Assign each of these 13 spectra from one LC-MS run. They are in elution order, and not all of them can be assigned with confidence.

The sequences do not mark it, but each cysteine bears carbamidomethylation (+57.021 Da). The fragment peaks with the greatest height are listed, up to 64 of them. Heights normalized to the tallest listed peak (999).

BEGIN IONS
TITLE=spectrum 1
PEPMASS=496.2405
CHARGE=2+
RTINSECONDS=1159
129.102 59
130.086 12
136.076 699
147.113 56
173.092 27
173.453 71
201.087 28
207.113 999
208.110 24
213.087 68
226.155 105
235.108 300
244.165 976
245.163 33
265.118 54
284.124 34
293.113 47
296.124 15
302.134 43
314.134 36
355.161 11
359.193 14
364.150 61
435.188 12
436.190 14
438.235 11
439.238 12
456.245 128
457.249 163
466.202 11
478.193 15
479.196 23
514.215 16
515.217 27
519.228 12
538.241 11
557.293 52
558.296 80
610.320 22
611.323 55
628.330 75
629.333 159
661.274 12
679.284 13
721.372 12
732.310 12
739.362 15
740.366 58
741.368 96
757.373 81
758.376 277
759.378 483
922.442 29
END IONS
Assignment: AYEATPDPK, probability 0.99
PTMs: none | Chemical formula: C44H66N10O16 | Monoisotopic mass: 990.4658 Da
Fragment matches: 129.102 y1-H2O, 130.086 y1-NH3, 136.076 Imm-Y, 147.113 y1, 173.092 int(AT), 201.087 int(EA), 207.113 a2, 213.087 int(PD), 226.155 y2-H2O, 235.108 b2, 244.165 y2, 265.118 int(YE-CO), 284.124 int(EAT-H2O), 293.113 int(YE), 296.124 int(TPD-H2O), 302.134 int(EAT), 314.134 int(TPD), 359.193 y3, 364.150 b3, 435.188 b4, 438.235 y4-H2O, 456.245 y4, 557.293 y5, 610.320 y6-H2O, 628.330 y6, 739.362 y7-H2O, 757.373 y7

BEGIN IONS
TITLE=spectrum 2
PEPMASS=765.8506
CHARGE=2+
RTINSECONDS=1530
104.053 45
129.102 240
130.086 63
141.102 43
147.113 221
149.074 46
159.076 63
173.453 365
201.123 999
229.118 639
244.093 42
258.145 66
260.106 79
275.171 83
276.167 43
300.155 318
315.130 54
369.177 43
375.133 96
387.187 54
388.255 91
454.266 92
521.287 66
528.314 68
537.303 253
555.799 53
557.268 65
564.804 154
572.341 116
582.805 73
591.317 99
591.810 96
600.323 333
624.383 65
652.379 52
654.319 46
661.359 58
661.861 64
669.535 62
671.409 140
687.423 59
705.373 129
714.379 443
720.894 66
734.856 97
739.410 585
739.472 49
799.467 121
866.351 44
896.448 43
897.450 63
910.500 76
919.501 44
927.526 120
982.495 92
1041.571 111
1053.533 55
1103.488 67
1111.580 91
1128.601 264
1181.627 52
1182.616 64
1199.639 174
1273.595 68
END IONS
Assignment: MQDLM(+15.99)SGESFNKK, probability 0.90
PTMs: oxidation on M5 | Chemical formula: C63H103N17O23S2 | Monoisotopic mass: 1529.6854 Da
Fragment matches: 104.053 Imm-M, 129.102 y1-H2O, 130.086 y1-NH3, 147.113 y1, 260.106 b2, 375.133 b3, 896.448 y8

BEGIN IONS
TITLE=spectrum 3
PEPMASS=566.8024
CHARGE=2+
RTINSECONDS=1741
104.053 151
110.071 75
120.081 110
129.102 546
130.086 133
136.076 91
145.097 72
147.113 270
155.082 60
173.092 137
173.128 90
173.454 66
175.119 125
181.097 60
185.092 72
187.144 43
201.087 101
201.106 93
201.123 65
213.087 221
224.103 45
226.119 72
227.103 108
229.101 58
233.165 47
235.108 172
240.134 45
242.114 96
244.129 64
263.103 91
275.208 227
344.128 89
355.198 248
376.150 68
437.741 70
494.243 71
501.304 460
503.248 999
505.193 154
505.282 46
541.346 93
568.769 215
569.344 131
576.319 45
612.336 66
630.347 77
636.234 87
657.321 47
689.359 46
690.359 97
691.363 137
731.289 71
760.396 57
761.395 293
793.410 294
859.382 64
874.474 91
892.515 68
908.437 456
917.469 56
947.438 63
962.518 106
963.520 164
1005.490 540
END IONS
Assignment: ATSLANASLER, probability 0.90
PTMs: none | Chemical formula: C46H81N15O18 | Monoisotopic mass: 1131.5884 Da
Fragment matches: 145.097 a2, 155.082 b2-H2O, 173.092 b2, 175.119 y1, 242.114 b3-H2O, 355.198 b4-H2O, 689.359 y6, 760.396 y7

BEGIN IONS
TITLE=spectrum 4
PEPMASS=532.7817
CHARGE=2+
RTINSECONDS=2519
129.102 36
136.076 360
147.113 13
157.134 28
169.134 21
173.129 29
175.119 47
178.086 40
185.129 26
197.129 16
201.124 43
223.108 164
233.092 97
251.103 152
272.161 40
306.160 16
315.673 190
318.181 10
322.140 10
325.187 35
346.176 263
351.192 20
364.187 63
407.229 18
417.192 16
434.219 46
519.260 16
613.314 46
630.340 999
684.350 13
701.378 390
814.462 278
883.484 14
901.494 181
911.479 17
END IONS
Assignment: YSLAPVQMR, probability 0.99
PTMs: none | Chemical formula: C47H77N13O13S | Monoisotopic mass: 1063.5485 Da
Fragment matches: 136.076 Imm-Y, 157.134 int(LA-CO), 169.134 int(PV-CO), 173.129 int(SL-CO), 175.119 y1, 185.129 int(LA), 197.129 int(PV), 201.124 int(SL), 223.108 a2, 233.092 b2-H2O, 251.103 b2, 272.161 int(SLA), 306.160 y2, 315.673 y5(2+), 325.187 int(PVQ), 346.176 b3-H2O, 351.192 y6(2+), 364.187 b3, 417.192 y3-NH3, 434.219 y3, 613.314 y5-NH3, 630.340 y5, 684.350 y6-NH3, 701.378 y6, 814.462 y7, 883.484 y8-H2O, 901.494 y8

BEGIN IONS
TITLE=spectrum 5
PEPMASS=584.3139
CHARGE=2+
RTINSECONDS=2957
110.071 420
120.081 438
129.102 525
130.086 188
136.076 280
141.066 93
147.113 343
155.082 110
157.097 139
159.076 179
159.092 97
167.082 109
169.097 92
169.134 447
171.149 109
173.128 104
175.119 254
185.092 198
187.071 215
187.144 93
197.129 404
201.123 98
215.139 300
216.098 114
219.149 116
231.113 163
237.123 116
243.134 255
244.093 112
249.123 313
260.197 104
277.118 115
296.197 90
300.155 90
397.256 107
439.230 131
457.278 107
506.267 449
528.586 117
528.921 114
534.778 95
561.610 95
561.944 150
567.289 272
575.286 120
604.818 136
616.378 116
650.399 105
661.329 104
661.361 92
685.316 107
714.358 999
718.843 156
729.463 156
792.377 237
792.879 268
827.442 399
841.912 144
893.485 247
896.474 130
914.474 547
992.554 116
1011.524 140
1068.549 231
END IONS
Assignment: VGPSIFQTYR, probability 0.99
PTMs: none | Chemical formula: C54H82N14O15 | Monoisotopic mass: 1166.6084 Da
Fragment matches: 120.081 Imm-F, 129.102 a2, 136.076 Imm-Y, 157.097 b2, 175.119 y1, 439.230 y3, 506.267 y8(2+), 534.778 y9(2+), 567.289 y4, 714.358 y5, 827.442 y6, 914.474 y7, 1011.524 y8, 1068.549 y9

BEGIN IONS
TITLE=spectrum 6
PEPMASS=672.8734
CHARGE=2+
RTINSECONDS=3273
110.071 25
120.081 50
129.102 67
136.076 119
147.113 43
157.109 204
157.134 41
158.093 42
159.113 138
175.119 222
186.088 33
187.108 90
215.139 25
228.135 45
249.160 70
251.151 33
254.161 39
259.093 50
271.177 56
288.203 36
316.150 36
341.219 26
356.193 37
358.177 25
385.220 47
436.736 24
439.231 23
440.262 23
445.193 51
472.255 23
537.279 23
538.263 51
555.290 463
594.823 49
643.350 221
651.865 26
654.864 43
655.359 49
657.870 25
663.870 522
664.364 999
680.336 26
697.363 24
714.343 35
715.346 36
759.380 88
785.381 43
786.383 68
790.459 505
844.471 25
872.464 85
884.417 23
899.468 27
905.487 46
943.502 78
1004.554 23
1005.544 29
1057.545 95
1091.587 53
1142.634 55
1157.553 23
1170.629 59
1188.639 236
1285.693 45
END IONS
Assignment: RPSVDGFLANLR, probability 0.99
PTMs: none | Chemical formula: C59H97N19O17 | Monoisotopic mass: 1343.7310 Da
Fragment matches: 120.081 Imm-F, 157.109 y1-H2O, 158.093 y1-NH3, 159.113 int(SV-CO), 175.119 y1, 186.088 int(AN), 187.108 int(SV), 228.135 int(NL), 254.161 b2, 271.177 y2-NH3, 288.203 y2, 385.220 y3-NH3, 436.736 b8(2+), 440.262 b4, 472.255 b9(2+), 537.279 b5-H2O, 538.263 b5-NH3, 555.290 b5, 594.823 y11(2+), 663.870 prec-H2O(2+), 664.364 prec-NH3(2+), 759.380 b7, 790.459 y7, 844.471 a8, 872.464 b8, 905.487 y8, 943.502 b9, 1004.554 y9, 1057.545 b10, 1091.587 y10, 1142.634 a11, 1170.629 b11, 1188.639 y11

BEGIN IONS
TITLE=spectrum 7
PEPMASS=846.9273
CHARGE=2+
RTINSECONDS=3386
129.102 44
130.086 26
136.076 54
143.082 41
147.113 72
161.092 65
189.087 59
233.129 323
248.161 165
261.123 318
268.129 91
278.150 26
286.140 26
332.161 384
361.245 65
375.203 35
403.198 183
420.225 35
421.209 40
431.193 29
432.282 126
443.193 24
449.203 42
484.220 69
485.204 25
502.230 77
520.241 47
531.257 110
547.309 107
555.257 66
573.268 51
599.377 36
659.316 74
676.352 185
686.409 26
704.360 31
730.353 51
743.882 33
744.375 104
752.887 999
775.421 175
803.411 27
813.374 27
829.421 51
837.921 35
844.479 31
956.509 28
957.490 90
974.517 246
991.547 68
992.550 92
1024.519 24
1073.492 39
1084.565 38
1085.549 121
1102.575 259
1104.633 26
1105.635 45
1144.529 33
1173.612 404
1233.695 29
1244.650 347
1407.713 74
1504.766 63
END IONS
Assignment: STPYAAQQAVEDALTK, probability 0.99
PTMs: none | Chemical formula: C73H117N19O27 | Monoisotopic mass: 1691.8366 Da
Fragment matches: 129.102 y1-H2O, 130.086 y1-NH3, 136.076 Imm-Y, 143.082 int(AA), 147.113 y1, 161.092 a2, 189.087 b2, 233.129 int(PY-CO), 248.161 y2, 261.123 int(PY), 268.129 b3-H2O, 286.140 b3, 332.161 int(PYA), 361.245 y3, 403.198 int(PYAA), 421.209 a4, 431.193 b4-H2O, 432.282 y4, 449.203 b4, 502.230 b5-H2O, 520.241 b5, 531.257 int(PYAAQ), 547.309 y5, 573.268 b6-H2O, 659.316 int(PYAAQQ), 676.352 y6, 704.360 y13(2+), 743.882 y14-H2O(2+), 744.375 y14-NH3(2+), 752.887 y14(2+), 775.421 y7, 803.411 y15(2+), 837.921 prec-H2O(2+), 956.509 y9-H2O, 957.490 y9-NH3, 974.517 y9, 1084.565 y10-H2O, 1085.549 y10-NH3, 1102.575 y10, 1173.612 y11, 1244.650 y12, 1407.713 y13, 1504.766 y14
Probable co-eluting peptide: VSNSAQIFSASPELIK (2+, m/z 845.96): 599.377 y5, 686.409 y6, 844.479 y8, 991.547 y9, 1104.633 y10

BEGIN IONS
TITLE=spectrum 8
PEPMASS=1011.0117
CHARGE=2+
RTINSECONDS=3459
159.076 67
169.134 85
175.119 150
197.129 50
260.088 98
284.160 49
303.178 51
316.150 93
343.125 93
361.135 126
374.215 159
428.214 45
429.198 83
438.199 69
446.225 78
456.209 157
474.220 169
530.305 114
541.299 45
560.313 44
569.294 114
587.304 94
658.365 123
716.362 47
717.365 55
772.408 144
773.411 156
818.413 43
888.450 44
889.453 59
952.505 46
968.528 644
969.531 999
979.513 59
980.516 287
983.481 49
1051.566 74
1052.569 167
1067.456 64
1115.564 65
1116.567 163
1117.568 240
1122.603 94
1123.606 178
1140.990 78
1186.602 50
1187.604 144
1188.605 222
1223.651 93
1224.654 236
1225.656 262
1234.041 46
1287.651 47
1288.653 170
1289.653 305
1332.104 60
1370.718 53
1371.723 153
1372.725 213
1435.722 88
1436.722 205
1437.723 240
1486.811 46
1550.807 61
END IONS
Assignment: GTSDLLFTAM(+15.99)PVNGAGVAQR, probability 0.99
PTMs: oxidation on M10 | Chemical formula: C86H141N25O29S | Monoisotopic mass: 2020.0048 Da
Fragment matches: 159.076 b2, 175.119 y1, 303.178 y2, 316.150 int(SDL), 343.125 b4-H2O, 361.135 b4, 374.215 y3, 446.225 a5, 456.209 b5-H2O, 474.220 b5, 530.305 y5, 569.294 b6-H2O, 587.304 b6, 658.365 y7, 716.362 b7-H2O, 772.408 y8, 968.528 y10, 1051.566 y11-CH4SO, 1115.564 y11, 1122.603 y12-CH4SO, 1186.602 y12, 1223.651 y13-CH4SO, 1287.651 y13, 1370.718 y14-CH4SO

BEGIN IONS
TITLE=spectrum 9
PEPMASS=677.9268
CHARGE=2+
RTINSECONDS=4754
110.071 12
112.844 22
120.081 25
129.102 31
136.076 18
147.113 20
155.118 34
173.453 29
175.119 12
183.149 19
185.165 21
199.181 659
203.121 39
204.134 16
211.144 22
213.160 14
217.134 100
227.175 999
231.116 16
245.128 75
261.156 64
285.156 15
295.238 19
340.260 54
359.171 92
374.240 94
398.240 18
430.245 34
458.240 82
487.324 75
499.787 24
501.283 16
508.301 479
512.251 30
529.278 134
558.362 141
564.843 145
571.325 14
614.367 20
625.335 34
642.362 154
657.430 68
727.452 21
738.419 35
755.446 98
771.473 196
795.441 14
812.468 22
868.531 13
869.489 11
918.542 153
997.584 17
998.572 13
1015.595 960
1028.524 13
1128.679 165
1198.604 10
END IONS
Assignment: IIIPFNVAILGGK, probability 0.99
PTMs: none | Chemical formula: C66H111N15O15 | Monoisotopic mass: 1353.8384 Da
Fragment matches: 120.081 Imm-F, 129.102 y1-H2O, 147.113 y1, 183.149 int(IP-CO), 199.181 a2, 204.134 y2, 211.144 int(IP), 217.134 int(PF-CO), 227.175 b2, 245.128 int(PF), 261.156 y3, 285.156 int(NVA), 340.260 b3, 359.171 int(PFN), 374.240 y4, 398.240 int(NVAI), 458.240 int(PFNV), 487.324 y5, 499.787 y10-NH3(2+), 508.301 y10(2+), 529.278 int(PFNVA), 558.362 y6, 564.843 y11(2+), 642.362 int(PFNVAI), 657.430 y7, 771.473 y8, 868.531 b8, 918.542 y9, 998.572 y10-NH3, 1015.595 y10, 1128.679 y11

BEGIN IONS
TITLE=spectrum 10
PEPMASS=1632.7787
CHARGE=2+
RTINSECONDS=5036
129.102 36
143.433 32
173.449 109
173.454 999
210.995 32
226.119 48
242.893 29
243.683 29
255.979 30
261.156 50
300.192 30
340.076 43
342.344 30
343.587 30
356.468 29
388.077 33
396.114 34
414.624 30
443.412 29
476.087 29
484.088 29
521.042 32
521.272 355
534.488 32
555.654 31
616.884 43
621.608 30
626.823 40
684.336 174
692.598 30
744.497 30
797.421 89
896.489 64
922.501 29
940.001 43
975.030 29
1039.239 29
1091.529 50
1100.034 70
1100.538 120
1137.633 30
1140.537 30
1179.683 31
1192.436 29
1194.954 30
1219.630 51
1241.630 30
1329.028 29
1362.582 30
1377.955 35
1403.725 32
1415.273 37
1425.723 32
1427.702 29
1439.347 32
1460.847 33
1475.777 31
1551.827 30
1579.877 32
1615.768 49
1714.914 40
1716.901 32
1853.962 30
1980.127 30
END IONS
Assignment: SFCNPNSINSSSLM(+15.99)GDVTGTGLIVIYPYNK, probability 0.60
Fragment matches: 129.102 y1-H2O, 261.156 y2, 521.272 y4, 684.336 y5, 797.421 y6, 896.489 y7, 1179.683 y10

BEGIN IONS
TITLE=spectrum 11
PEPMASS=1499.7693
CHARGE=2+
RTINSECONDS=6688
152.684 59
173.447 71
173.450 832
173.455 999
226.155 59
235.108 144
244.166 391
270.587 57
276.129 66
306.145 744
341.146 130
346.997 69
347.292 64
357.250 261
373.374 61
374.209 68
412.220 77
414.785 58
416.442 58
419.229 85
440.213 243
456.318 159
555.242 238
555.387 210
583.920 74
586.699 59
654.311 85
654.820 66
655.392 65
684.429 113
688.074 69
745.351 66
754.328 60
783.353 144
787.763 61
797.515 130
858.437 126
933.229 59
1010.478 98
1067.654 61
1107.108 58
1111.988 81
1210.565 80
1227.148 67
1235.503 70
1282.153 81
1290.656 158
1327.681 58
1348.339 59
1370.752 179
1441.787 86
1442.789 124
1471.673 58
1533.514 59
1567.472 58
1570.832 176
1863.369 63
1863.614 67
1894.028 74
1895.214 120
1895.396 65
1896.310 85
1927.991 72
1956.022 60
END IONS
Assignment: SFALPENVDVENIEASSENGVLEVVLPK, probability 0.99
PTMs: none | Chemical formula: C132H212N32O47 | Monoisotopic mass: 2997.5183 Da
Fragment matches: 226.155 y2-H2O, 235.108 b2, 244.166 y2, 306.145 b3, 341.146 int(PEN), 357.250 y3, 419.229 b4, 440.213 int(PENV), 456.318 y4, 555.242 int(PENVD), 555.387 y5, 654.311 int(PENVDV), 684.429 y6, 797.515 y7, 858.437 b8, 1067.654 y10, 1282.153 y24-NH3(2+), 1290.656 y24(2+), 1370.752 y13, 1441.787 y14, 1442.789 y14 iso1, 1570.832 y15

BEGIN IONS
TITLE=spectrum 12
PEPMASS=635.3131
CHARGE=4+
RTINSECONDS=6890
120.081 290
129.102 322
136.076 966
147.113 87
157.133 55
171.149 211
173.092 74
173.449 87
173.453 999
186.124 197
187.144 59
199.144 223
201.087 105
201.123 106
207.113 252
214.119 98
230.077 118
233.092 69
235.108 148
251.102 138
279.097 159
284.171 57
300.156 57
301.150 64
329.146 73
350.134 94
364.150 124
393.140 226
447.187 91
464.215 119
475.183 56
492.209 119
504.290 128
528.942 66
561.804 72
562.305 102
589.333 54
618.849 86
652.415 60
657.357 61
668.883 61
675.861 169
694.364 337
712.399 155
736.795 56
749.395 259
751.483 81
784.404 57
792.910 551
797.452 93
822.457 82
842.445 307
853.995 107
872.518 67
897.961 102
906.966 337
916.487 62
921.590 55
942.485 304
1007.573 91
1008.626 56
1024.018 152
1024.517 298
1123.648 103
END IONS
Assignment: YDNVYAEVSFDIDGKKPGHVER, probability 0.99
PTMs: none | Chemical formula: C113H168N30O37 | Monoisotopic mass: 2537.2187 Da
Fragment matches: 120.081 Imm-F, 136.076 Imm-Y, 173.092 int(AE-CO), 186.124 int(GK), 201.087 int(AE), 207.113 int(YA-CO), 214.119 int(NV), 230.077 int(DN), 235.108 int(YA), 251.102 a2, 279.097 b2, 300.156 int(AEV), 301.150 int(DGK), 329.146 int(DNV), 350.134 int(SFD), 364.150 int(YAE), 393.140 b3, 464.215 a4, 475.183 b4-NH3, 492.209 b4, 504.290 y9(2+), 528.942 y14(3+), 561.804 y10(2+), 675.861 y12(2+), 694.364 y6, 749.395 y13(2+), 784.404 y14-NH3(2+), 792.910 y14(2+), 822.457 y7, 842.445 y15(2+), 897.961 y16-H2O(2+), 906.966 y16(2+), 942.485 y17(2+), 1007.573 y9, 1024.018 y18(2+), 1024.517 y18(2+) iso1

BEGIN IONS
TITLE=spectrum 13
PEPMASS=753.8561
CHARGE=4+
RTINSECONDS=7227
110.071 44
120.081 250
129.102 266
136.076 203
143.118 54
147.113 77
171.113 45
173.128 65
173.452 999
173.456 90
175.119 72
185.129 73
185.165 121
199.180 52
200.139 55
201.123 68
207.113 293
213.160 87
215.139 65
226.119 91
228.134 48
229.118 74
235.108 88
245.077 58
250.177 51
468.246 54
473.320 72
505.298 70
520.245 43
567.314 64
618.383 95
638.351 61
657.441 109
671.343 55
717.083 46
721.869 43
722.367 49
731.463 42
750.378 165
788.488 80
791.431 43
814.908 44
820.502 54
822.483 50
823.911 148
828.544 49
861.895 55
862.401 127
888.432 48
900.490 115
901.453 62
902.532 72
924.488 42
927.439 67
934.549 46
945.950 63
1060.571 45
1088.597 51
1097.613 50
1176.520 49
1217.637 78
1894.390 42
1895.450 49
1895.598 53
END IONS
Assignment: SFSIKVEGNCDEFGTDEYNYALGLKR, probability 0.99
PTMs: only the fixed ones | Chemical formula: C132H198N34O45S | Monoisotopic mass: 3011.3971 Da
Fragment matches: 120.081 Imm-F, 136.076 Imm-Y, 175.119 y1, 200.139 y3-NH3(2+), 207.113 a2, 235.108 b2, 473.320 y4, 657.441 y6, 671.343 y11(2+), 721.869 y12(2+), 722.367 y12(2+) iso1, 750.378 y13(2+), 791.431 b7, 814.908 y14-H2O(2+), 820.502 y7, 823.911 y14(2+), 888.432 y15(2+), 934.549 y8, 945.950 y16(2+), 1097.613 y9

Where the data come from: The study's record names Sulfurospirillum multivorans and Sulfurospirillum cavolei NBRC 109482. Proteomics of Sulfurospirillum multivorans and Sulfurospirillum cavolei to study fermentative hydrogen production. Cells were grown on pyruvate alone (fermentation) or pyruvate with fumarate as electron acceptor (respiration), and their proteomes were compared to identify the hydrogenase and enzymes involved in fermentation. Cells lysed by bead mill; crude extract run briefly into SDS gel, band excised, reduced, alkylated, trypsin digested, ZipTip desalted; nano-LC C18 90 min gradient, Orbitrap Fusion DDA with HCD. Recorded for this sample: material: cells; extract: crude extract, short SDS gel cleanup. The proteins underwent trypsin digestion. Acquisition: HCD on Orbitrap Fusion.